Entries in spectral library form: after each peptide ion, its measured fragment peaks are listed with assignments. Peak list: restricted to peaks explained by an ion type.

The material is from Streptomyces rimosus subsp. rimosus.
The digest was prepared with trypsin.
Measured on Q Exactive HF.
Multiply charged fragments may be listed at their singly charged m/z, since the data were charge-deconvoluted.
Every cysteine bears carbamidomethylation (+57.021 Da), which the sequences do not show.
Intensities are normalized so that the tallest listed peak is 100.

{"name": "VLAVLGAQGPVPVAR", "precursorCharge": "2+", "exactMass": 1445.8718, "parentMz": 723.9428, "peakList": [[101.072, 4, "imm. Q"], [143.118, 7, "internal AV-CO"], [169.134, 4, "internal PV-CO"], [171.113, 7, "internal AV"], [175.120, 15, "y1"], [185.129, 4, "internal LA"], [185.165, 19, "a2"], [197.129, 6, "internal PV"], [213.160, 38, "b2"], [242.150, 3, "internal LGA"], [246.156, 8, "y2"], [268.166, 3, "internal PVA"], [270.181, 4, "internal VLG"], [284.198, 67, "b3"], [341.218, 6, "internal AVLG"], [355.272, 13, "a4"], [383.267, 17, "b4"], [397.281, 11, "internal LAVL"], [425.252, 4, "y4-NH3"], [442.279, 22, "y4"], [496.350, 3, "b5"], [638.400, 17, "y6"], [695.422, 47, "y7"], [806.455, 6, "y8-NH3"], [823.482, 26, "y8"], [894.518, 21, "y9"], [934.513, 3, "y10-NH3"], [951.539, 100, "y10"], [1064.625, 61, "y11"], [1163.697, 12, "y12"], [1234.734, 15, "y13"]]}
Assignment confidence: 99%

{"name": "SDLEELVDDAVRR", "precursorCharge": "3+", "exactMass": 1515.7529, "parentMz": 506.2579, "peakList": [[112.088, 11, "imm. R-NH3"], [143.118, 14, "internal AV-CO"], [158.093, 8, "y1-NH3"], [171.114, 8, "internal AV"], [175.072, 21, "a2"], [175.120, 76, "y1"], [201.124, 19, "internal DL-CO"], [203.067, 26, "b2"], [215.140, 27, "internal LE-CO"], [229.118, 15, "internal DL"], [243.134, 22, "internal LE"], [259.095, 12, "internal EE"], [372.177, 17, "internal LEE"], [501.328, 40, "y4"], [599.335, 7, "y5-NH3"], [616.355, 50, "y5"], [657.854, 39, "y11^2"], [714.356, 16, "y6-NH3"], [731.385, 10, "y6"], [813.420, 13, "y7-NH3"], [830.453, 26, "y7"], [943.536, 47, "y8"], [1054.569, 24, "y9-H2O"], [1072.579, 90, "y9"], [1183.609, 33, "y10-H2O"], [1201.619, 100, "y10"], [1429.727, 19, "y12"]]}
Assignment confidence: 99%

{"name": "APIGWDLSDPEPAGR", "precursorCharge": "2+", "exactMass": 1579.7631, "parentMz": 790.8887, "peakList": [[141.103, 17, "a2"], [159.092, 4, "imm. W"], [169.098, 30, "b2"], [175.119, 8, "y1"], [183.150, 11, "internal PI-CO"], [211.144, 5, "internal PI"], [226.120, 3, "internal PAG"], [232.140, 2, "y2"], [264.171, 4, "b3-H2O"], [268.166, 7, "internal PIG"], [282.183, 4, "b3"], [311.208, 2, "a4"], [339.203, 12, "b4"], [359.136, 4, "internal GWD"], [383.203, 4, "y4-NH3"], [400.231, 23, "y4"], [454.246, 3, "internal PIGW"], [472.217, 2, "internal IGWD"], [497.289, 11, "a5"], [525.285, 4, "b5"], [529.277, 2, "y5"], [569.273, 5, "internal PIGWD"], [609.299, 3, "y6-NH3"], [626.327, 100, "y6"], [640.310, 7, "b6"], [682.355, 2, "internal PIGWDL"], [725.396, 3, "a7"], [741.355, 6, "y7"], [753.394, 2, "b7"], [828.387, 15, "y8"], [937.438, 2, "b9-H2O"], [941.471, 18, "y9"], [955.453, 8, "b9"], [1056.499, 26, "y10"], [1181.554, 2, "b11"], [1242.580, 12, "y11"], [1299.600, 42, "y12"], [1412.684, 12, "y13"], [1509.733, 8, "y14"]]}
Assignment confidence: 99%

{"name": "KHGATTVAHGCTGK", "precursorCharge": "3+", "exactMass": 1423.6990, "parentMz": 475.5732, "peakList": [[101.108, 3, "a1"], [110.072, 100, "imm. H"], [129.103, 63, "y1-H2O"], [130.087, 10, "y1-NH3"], [147.113, 9, "y1"], [186.125, 5, "y2-H2O"], [195.089, 19, "internal HG"], [204.135, 12, "y2"], [209.103, 3, "internal AH"], [230.114, 4, "internal GAT"], [249.135, 8, "b2-NH3"], [266.124, 6, "internal HGA"], [365.669, 12, "y7^2"], [465.211, 9, "y4"], [504.223, 3, "y5-H2O"], [522.236, 42, "y5"], [551.774, 4, "y11^2"], [596.313, 4, "b6"], [648.810, 12, "y13^2"], [659.295, 75, "y6"], [730.330, 33, "y7"], [829.394, 9, "y8"], [930.442, 5, "y9"], [1159.556, 19, "y12"], [1296.614, 50, "y13"]]}
Assignment confidence: 99%